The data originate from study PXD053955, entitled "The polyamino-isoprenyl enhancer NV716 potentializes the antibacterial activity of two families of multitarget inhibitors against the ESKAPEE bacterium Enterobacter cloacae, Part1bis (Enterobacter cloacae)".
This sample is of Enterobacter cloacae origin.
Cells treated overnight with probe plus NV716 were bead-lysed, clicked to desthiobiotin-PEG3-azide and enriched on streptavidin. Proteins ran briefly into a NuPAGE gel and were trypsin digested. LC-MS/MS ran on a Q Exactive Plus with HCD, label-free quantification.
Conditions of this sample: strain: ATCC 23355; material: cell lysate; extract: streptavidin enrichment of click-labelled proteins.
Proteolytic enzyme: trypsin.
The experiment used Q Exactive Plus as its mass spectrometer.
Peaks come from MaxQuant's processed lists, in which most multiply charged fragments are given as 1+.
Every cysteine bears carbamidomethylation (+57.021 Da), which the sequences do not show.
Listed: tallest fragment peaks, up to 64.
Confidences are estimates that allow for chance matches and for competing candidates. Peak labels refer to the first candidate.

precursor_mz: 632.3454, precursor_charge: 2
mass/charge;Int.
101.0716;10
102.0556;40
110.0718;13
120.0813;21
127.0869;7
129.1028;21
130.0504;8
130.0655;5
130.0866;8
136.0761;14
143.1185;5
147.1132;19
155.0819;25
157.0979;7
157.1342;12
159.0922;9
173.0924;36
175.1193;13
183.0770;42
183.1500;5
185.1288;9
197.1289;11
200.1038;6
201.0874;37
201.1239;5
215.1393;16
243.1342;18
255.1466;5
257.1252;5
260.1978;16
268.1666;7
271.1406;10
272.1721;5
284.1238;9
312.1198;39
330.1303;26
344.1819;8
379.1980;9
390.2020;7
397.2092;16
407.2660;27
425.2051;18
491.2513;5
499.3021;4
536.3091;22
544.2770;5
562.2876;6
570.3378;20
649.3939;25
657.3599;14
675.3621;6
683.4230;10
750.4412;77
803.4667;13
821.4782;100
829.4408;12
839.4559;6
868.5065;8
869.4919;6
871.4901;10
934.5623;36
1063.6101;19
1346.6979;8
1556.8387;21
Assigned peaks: 147.1132 = y1; 260.1978 = y2; 407.2660 = y3; 536.3091 = y4; 649.3939 = y5; 750.4412 = y6; 821.4782 = y7; 934.5623 = y8; 1063.6101 = y9; 201.0874 = b2; 330.1303 = b3; 129.1028 = y1-H2O; 130.0866 = y1-NH3; 803.4667 = y7-H2O; 183.0770 = b2-H2O; 312.1198 = b3-H2O; 425.2051 = b4-H2O; 102.0556 = a1; 173.0924 = a2; 157.1342 = internal LA-CO; 185.1288 = internal LA; 197.1289 = internal TL-H2O; 215.1393 = internal TL; 243.1342 = internal EL; 344.1819 = internal TLE; 390.2020 = internal LEF; 491.2513 = internal TLEF; 120.0813 = Imm-F
Hits:
1. EAELATLEFLK	0.99
PTMs: none
Theoretical neutral mass: 1262.6758 Da
Precursor error: +0.3 ppm
Bond coverage: 9 of 10
Protein: Oligoribonuclease (orn, A0AAW6NKM5)
Protein's organism: Enterobacter cloacae